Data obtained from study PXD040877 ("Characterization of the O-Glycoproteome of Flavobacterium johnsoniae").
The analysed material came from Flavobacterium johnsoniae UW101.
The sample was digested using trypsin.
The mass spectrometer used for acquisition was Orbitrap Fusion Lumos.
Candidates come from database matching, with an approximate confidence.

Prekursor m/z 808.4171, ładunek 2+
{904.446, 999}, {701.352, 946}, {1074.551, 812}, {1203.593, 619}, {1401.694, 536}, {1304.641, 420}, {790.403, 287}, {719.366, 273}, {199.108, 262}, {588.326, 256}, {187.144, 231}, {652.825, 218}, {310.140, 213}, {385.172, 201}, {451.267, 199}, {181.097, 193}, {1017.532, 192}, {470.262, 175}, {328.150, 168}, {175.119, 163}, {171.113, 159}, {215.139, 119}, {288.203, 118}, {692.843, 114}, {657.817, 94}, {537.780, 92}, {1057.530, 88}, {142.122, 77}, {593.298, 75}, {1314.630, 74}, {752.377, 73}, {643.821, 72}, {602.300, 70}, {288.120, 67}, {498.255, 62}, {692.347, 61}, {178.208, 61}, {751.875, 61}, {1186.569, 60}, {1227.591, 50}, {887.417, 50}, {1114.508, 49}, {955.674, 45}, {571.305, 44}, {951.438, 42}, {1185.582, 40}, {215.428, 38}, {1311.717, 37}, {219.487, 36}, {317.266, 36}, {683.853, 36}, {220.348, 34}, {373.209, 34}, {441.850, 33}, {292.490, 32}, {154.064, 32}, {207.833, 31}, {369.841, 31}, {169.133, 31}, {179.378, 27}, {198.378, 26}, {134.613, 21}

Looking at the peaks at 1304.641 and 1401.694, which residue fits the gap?
They sit 97.053 apart, and that matches proline (P) (residue mass 97.053).

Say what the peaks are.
{"y1 +R": 175.119, "y2 +L": 288.203, "y3 +Y": 451.267, "y4 +H": 588.326, "y5 +M": 719.366, "y6 +A": 790.403, "y7 +N": 904.446, "y8 +I": 1017.532, "y9 +G": 1074.551, "y9^2+": 537.780, "y10 +E": 1203.593, "y10^2+": 602.300, "y11 +T": 1304.641, "y11^2+": 652.825, "y12 +P": 1401.694, "y12^2+": 701.352, "y13^2+ +T": 751.875, "b2 +LT": 215.139, "y7-NH3": 887.417, "y9-NH3": 1057.530, "y10-H2O": 1185.582, "y10-NH3": 1186.569, "y10-H2O^2+": 593.298, "y11-H2O^2+": 643.821, "y12-H2O^2+": 692.347, "y12-NH3^2+": 692.843, "a2": 187.144, "int GI": 171.113, "int TP-H2O": 181.097, "int TP": 199.108, "int TEG": 288.120, "int PTE-H2O": 310.140, "int PTE": 328.150, "int PTEG": 385.172, "int PTEGI": 498.255, "y13^2+ isotope": 752.377}

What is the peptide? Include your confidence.
1) LTPTEGINAMHYLR	confident

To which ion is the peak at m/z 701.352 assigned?
m/z 701.352 corresponds to y12^2+, i.e. the last 12 residues (PTEGINAMHYLR), charge 2+.

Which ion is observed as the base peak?
At m/z 904.446 the ion is y7, which denotes the last 7 residues (NAMHYLR), charge 1+.

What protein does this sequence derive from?
Chitinase ChiA (chiA, A5FB63), residues 1417 to 1430.

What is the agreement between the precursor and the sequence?
The theoretical m/z is 808.4167, which gives an error of +0.5 ppm.